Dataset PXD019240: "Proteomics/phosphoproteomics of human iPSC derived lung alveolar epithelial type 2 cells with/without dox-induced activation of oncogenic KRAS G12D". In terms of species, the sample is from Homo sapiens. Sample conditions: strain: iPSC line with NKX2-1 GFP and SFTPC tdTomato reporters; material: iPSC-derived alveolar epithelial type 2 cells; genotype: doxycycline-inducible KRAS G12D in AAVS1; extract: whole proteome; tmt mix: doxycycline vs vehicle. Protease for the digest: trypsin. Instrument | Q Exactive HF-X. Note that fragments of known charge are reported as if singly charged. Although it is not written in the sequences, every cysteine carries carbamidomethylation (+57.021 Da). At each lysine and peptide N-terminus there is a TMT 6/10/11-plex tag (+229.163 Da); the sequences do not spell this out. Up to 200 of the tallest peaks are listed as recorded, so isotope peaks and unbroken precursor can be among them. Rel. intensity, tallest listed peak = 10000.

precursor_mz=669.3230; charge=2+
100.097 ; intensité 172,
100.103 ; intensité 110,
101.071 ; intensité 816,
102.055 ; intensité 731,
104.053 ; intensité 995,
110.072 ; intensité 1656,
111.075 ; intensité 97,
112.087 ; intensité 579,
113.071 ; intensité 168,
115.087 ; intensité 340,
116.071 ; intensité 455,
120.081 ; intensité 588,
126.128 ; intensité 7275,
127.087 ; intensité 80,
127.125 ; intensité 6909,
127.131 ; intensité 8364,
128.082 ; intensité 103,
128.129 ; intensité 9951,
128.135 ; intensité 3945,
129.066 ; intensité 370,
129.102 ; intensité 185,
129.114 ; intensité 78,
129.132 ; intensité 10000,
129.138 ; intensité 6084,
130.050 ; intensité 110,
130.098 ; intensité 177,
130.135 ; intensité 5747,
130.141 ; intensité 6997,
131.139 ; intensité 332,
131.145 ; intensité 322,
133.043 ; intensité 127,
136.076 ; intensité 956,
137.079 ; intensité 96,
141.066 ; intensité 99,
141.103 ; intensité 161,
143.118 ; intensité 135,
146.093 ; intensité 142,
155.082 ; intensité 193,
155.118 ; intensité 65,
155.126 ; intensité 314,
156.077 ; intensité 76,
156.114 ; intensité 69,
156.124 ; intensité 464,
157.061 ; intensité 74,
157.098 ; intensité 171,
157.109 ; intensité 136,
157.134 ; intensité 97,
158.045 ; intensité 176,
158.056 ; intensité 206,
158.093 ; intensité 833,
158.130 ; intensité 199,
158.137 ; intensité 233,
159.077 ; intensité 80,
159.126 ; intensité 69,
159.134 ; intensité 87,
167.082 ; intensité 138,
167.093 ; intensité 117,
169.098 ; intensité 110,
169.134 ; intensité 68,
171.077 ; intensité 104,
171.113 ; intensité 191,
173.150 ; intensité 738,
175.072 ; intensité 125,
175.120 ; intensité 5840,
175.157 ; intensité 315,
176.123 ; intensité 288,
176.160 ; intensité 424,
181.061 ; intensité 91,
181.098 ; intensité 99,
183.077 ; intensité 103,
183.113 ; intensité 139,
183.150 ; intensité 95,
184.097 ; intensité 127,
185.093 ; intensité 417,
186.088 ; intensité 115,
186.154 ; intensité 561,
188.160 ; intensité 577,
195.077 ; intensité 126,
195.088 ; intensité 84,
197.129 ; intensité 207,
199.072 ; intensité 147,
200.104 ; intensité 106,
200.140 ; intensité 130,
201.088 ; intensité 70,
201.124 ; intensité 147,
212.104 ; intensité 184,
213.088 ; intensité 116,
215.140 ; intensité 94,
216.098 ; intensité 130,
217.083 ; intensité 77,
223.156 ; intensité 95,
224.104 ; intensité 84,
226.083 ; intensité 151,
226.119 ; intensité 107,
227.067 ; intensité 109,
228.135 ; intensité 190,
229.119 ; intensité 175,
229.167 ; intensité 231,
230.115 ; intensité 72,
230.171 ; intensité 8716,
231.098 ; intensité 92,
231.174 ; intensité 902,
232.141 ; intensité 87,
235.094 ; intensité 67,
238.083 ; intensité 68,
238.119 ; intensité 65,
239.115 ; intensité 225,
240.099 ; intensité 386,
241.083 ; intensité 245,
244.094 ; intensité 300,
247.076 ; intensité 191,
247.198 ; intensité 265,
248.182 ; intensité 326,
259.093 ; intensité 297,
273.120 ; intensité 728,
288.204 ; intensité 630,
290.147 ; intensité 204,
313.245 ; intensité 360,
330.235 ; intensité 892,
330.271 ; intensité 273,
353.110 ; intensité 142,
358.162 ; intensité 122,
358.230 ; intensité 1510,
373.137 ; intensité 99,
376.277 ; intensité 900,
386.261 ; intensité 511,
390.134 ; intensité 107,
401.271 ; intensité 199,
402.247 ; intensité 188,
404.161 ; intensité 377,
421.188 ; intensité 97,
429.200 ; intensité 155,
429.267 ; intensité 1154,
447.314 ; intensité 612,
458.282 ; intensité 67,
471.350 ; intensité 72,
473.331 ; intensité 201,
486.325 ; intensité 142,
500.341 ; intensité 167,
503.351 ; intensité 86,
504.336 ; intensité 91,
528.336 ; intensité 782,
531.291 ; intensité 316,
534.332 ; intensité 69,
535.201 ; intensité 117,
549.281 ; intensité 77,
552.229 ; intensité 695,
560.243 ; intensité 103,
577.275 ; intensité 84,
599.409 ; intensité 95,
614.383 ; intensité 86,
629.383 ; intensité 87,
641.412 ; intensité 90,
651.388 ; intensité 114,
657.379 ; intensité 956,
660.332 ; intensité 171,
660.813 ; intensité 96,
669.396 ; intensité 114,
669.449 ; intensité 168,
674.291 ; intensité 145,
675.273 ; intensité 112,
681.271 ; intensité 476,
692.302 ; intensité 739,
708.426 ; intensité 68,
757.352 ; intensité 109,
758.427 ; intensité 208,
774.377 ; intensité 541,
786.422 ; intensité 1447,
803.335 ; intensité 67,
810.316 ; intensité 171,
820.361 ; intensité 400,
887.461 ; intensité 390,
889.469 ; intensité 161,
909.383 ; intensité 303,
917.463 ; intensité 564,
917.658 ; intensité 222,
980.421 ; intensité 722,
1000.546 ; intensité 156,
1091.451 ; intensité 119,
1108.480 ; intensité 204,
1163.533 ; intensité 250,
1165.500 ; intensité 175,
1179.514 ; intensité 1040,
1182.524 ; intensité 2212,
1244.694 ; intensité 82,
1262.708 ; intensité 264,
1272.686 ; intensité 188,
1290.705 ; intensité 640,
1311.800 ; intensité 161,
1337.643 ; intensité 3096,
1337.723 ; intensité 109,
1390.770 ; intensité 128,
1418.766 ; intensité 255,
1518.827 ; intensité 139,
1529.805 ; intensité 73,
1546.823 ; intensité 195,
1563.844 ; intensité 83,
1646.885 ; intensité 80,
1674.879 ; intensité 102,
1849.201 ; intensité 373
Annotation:
y(1): 175.12
y(2): 290.15
y(3): 421.19
y(4): 552.23
y(5): 681.27
y(6): 810.32
y(7): 909.38
y(8): 980.42
b(1): 358.23
b(2): 429.27
b(3): 528.34
b(4): 657.38
b(5): 786.42
b(6): 917.46
b(8): 1163.53
y(1)-H2O: 157.11
y(1)-NH3: 158.09
y(2)-NH3: 273.12
y(3)-NH3: 404.16
y(4)-NH3: 535.20
a(1): 330.24
a(2): 401.27
a(3): 500.34
a(4): 629.38
a(5): 758.43
a(6): 889.47
p-NH3 2+: 660.81
p: 1337.64
int VEE: 358.16
int EEM: 390.13
int AVEE: 429.20
immonium Q: 101.07
immonium E: 102.06
immonium M: 104.05
immonium R-NH3: 112.09
immonium R: 129.11
intact tag: 230.17
reporter: 126.13
reporter: 127.13
reporter: 127.13
reporter: 128.13
reporter: 128.14
reporter: 129.13
reporter: 129.14
reporter: 130.14
reporter: 130.14
reporter: 131.14
reporter: 131.15
y(1) isotope: 176.12
intact tag isotope: 231.17
Best match: QAVEEMMDR (prob. 99%)
Chemical formula: C51[13C]4H93N14[15N]O19S2
Monoisotopic mass: 1336.6318 Da
Cleavages seen: 8 of 8
Observed mass: 1336.631 Da
Residues the ladder does not order: none